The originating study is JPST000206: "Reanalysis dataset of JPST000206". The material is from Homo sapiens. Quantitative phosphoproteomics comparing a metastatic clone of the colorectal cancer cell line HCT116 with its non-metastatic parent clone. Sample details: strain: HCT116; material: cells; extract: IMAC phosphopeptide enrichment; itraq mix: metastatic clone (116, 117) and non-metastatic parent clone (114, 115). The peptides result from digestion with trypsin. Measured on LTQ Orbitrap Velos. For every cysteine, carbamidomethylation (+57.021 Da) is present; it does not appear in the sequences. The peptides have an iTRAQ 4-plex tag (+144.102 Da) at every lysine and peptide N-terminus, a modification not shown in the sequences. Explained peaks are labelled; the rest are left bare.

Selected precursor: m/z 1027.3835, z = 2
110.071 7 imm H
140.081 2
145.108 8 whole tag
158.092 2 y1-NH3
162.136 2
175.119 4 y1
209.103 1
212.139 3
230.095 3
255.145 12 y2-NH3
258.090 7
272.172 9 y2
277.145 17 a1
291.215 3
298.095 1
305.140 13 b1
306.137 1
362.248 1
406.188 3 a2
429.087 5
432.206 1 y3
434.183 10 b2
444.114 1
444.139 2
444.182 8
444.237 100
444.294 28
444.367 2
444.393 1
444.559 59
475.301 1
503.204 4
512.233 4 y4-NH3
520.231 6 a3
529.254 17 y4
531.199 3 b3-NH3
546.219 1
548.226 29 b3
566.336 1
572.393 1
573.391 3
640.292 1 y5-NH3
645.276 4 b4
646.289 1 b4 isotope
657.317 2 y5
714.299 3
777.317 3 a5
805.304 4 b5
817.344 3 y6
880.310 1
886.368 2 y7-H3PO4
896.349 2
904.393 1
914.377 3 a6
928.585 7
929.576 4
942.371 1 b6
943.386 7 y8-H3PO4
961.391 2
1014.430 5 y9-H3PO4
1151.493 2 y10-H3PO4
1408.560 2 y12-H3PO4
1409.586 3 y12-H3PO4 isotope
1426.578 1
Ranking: {"CENPCHAGS[+79.9663]CQPCPR": "99%"}
Mass error: -1.0 ppm; Matched intensity: 42%; Cleavages seen: 12 of 14; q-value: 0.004; Protein: NF-X1-type zinc finger protein NFXL1 (NFXL1, Q6ZNB6); Location: 323-337; Protein's organism: Homo sapiens; Observed mass: 2052.752 Da; Stretches of unproven order: A7-S9